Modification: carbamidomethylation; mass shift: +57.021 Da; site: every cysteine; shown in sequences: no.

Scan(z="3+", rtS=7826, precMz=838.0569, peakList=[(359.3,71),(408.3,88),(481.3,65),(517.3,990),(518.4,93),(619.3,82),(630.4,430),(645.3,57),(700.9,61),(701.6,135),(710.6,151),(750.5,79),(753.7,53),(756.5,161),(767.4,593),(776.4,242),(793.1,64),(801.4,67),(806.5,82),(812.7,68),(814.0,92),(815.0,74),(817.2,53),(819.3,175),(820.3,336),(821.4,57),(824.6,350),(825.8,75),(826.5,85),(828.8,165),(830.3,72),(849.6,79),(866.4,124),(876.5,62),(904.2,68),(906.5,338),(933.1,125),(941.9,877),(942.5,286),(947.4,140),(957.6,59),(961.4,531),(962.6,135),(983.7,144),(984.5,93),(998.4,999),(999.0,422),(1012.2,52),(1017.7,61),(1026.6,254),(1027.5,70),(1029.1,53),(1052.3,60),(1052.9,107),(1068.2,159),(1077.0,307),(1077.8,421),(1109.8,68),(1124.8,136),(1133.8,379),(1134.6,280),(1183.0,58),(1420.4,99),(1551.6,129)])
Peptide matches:
- DEPNYTENFIQSIMEAIPEGSK [90%]
Modified residues: none; Calculated monoisotopic mass: 2511.1475 Da; Bonds covered: 9 of 21; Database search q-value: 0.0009; Precursor neutral mass: 2511.149 Da; Order not fixed by the main ion series: D1-N4, T6-E7, N8-I10, Q11-I13, P18-K22
Peaks accounted for:
- 481.3: y9^2+
- 517.3: y5
- 518.4: y5 isotope
- 619.3: b5
- 630.4: y6
- 645.3: y12^2+
- 701.6: y7
- 767.4: b13-H2O^2+
- 776.4: b13^2+
- 830.3: y8
- 849.6: b7
- 906.5: b15^2+
- 933.1: b16-H2O^2+
- 941.9: b16^2+
- 947.4: y17^2+
- 961.4: y9
- 962.6: y9 isotope
- 998.4: b17^2+
- 1029.1: y18^2+
- 1551.6: b13

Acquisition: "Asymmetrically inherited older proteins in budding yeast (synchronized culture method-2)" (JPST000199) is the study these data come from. Origin (species): Saccharomyces cerevisiae. Sample conditions: run type: fraction series; material: mother cells; time: one synchronized cell cycle from virgin G1 cells; fraction: 1. Proteolysis was carried out with trypsin. The experiment used LTQ Orbitrap as its mass spectrometer. MS2 resolution: low (0.5 m/z tolerance).